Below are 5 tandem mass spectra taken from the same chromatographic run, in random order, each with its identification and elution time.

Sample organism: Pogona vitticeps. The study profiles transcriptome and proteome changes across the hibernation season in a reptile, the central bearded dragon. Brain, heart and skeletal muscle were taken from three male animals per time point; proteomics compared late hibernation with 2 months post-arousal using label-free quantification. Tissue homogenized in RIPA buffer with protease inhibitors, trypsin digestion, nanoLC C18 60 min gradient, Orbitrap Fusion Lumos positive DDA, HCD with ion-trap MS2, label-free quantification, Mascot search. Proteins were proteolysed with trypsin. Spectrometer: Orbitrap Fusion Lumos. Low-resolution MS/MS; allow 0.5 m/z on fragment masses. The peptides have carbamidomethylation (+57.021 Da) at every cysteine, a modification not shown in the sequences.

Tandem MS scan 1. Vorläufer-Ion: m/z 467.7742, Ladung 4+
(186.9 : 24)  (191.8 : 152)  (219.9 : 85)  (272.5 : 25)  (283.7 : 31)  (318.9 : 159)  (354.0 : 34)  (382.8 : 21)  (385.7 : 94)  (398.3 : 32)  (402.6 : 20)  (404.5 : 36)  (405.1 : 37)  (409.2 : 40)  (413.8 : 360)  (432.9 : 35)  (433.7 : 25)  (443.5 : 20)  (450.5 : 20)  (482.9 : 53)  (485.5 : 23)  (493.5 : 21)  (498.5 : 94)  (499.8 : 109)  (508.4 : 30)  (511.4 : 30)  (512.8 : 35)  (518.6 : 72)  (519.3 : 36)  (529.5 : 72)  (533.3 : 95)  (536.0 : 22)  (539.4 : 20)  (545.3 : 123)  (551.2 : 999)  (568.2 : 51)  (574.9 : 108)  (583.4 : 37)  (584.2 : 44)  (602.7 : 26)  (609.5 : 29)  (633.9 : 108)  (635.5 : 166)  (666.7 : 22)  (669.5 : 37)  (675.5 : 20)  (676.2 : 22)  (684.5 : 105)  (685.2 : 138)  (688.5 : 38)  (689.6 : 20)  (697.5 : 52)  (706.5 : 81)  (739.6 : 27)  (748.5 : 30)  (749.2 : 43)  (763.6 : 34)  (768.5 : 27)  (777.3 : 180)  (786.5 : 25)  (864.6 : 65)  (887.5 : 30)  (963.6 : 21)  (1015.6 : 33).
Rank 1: FAPGKTTTTVTKHILPR
Confidence: 99%
Peaks accounted for: 272.5 is y2, 498.5 is y4, 499.8 is y13+++, 533.3 is y9++ or b15+++, 583.4 is y10++, 633.9 is y11++, 635.5 is y5, 684.5 is y12++, 763.6 is y6, 777.3 is y14++, 864.6 is y7, 963.6 is y8
RT (min): 41.8

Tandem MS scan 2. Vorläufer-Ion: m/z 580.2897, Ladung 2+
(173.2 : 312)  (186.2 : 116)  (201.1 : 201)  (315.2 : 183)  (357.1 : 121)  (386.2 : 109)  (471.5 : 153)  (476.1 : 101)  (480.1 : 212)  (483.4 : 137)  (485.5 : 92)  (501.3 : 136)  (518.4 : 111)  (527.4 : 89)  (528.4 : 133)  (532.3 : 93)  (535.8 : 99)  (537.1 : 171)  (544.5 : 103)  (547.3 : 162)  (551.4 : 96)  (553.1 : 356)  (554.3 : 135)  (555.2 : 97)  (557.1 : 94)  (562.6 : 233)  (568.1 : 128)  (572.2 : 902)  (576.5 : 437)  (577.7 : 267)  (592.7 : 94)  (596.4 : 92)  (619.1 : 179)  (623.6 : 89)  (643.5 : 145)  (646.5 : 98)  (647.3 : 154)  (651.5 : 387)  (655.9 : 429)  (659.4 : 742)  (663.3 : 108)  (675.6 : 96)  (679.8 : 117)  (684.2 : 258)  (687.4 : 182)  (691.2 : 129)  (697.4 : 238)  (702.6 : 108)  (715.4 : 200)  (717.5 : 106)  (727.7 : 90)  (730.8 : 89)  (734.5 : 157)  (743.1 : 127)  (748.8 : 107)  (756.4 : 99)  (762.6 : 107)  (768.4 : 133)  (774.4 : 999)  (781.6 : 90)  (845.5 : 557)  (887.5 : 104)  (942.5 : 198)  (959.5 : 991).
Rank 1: SLNADSPSNVR
Confidence: 99%
Peaks accounted for: 173.2 is a2, 201.1 is b2, 315.2 is b3, 386.2 is b4, 501.3 is b5, 572.2 is y5, 659.4 is y6, 756.4 is y7-H2O, 774.4 is y7, 845.5 is y8, 942.5 is y9-NH3, 959.5 is y9
RT (min): 34.6

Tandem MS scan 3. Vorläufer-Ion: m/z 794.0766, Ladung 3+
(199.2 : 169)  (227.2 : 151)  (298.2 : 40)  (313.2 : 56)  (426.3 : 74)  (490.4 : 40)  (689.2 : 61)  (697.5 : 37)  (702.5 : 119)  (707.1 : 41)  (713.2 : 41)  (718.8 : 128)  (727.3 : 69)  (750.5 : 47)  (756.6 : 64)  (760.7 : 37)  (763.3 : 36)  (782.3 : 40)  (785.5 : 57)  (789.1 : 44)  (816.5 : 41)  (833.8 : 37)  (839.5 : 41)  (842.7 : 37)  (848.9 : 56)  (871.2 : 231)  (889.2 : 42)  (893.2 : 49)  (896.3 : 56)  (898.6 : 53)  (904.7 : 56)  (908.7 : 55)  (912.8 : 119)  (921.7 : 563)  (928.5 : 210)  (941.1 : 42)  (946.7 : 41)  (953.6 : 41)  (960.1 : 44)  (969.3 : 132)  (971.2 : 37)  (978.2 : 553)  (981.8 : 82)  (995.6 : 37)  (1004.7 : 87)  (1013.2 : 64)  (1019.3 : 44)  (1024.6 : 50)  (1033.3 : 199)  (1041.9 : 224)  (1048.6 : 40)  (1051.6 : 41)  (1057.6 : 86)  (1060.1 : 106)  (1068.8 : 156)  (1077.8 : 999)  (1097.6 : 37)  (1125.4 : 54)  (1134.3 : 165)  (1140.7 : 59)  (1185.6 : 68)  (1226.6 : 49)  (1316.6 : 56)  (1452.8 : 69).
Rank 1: ILAQITGTEHMKEPEPDNTKK
Confidence: 99%
Peaks accounted for: 199.2 is a2, 227.2 is b2, 298.2 is b3, 426.3 is b4, 490.4 is y4, 697.5 is b7, 702.5 is y6, 842.7 is y14++, 871.2 is y15++, 912.8 is y16-H2O++, 921.7 is y16++, 928.5 is y8, 978.2 is y17++, 1033.3 is y18-H2O++, 1041.9 is y18++, 1057.6 is y9, 1068.8 is y19-H2O++, 1077.8 is y19++, 1134.3 is y20++, 1185.6 is y10, 1316.6 is y11, 1452.8 is b13
RT (min): 41.2

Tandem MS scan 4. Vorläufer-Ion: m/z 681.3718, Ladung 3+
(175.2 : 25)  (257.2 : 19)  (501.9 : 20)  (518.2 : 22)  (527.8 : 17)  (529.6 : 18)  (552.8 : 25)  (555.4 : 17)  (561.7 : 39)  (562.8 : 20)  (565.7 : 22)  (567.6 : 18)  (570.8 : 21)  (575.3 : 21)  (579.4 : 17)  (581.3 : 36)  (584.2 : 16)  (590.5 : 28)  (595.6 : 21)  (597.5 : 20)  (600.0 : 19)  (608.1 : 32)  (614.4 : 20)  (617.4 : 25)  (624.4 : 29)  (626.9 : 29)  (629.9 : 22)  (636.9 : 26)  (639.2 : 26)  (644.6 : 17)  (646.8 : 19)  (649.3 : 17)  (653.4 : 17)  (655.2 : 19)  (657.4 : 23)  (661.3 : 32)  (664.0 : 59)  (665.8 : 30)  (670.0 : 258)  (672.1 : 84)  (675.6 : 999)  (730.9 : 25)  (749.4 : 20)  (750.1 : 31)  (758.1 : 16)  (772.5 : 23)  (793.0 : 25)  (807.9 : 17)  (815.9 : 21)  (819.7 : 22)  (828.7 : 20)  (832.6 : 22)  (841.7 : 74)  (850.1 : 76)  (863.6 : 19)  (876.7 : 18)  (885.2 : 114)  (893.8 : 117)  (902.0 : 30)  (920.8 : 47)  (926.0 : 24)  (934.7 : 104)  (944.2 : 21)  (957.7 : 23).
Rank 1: QQSPSPVRQSPSPVRHVR
Confidence: 95%
Peaks accounted for: 175.2 is y1, 675.6 is p-H2O+++, 850.1 is y15++, 885.2 is b16++, 893.8 is y16++, 934.7 is b17++, 957.7 is y17++
RT (min): 32.2

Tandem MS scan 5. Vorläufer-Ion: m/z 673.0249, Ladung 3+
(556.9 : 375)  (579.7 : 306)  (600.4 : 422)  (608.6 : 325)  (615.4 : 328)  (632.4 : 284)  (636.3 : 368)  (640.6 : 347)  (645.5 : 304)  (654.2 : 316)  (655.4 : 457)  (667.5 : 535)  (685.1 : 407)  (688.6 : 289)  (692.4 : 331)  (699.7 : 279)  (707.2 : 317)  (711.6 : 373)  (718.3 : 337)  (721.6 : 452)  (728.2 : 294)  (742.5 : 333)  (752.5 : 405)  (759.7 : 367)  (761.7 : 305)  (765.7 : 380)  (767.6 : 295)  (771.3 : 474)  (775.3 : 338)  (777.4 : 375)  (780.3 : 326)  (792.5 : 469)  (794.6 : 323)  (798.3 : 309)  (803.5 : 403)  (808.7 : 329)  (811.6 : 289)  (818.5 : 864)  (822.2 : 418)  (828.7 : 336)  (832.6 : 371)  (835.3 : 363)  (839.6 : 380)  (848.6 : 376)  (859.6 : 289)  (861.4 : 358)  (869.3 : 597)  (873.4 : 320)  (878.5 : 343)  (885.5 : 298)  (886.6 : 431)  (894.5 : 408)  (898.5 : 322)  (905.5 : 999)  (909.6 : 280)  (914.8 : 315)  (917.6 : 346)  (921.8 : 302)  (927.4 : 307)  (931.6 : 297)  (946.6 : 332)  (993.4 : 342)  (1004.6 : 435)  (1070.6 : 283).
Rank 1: SSSSKSSSFKVSPLTFNVK
Confidence: 99%
Peaks accounted for: 556.9 is b11++, 600.4 is b12++, 640.6 is y11++, 721.6 is y6, 771.3 is y14++, 818.5 is y7, 835.3 is y15++, 878.5 is y16++, 885.5 is b9, 886.6 is b17++, 905.5 is y8, 1004.6 is y9
RT (min): 50.7